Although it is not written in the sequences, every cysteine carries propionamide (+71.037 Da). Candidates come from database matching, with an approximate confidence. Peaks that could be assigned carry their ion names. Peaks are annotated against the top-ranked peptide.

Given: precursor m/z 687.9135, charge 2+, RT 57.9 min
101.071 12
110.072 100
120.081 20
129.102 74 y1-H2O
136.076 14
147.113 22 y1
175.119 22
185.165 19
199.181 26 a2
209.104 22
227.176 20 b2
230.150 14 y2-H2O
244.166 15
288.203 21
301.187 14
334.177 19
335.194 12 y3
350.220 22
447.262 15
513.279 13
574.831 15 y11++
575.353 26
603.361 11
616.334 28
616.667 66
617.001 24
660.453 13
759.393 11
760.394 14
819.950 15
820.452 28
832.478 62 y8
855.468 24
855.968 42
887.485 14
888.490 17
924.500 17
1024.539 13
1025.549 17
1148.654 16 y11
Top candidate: LLSTKPSSIISTK (confidence 90%)
Mods: none; Chemical formula: C61H111N15O20; Calculated mass: 1373.8130 Da; Cleavages seen: 4 of 12; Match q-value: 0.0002; From protein: Holliday junction recognition protein (HJURP, Q8NCD3); Protein positions: 274-286

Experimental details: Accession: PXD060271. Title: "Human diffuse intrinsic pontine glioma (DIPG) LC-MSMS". Derived from Homo sapiens. Proteolysis was carried out with trypsin. The peptide ions were fragmented by HCD; the mass spectrometer was Q Exactive HF.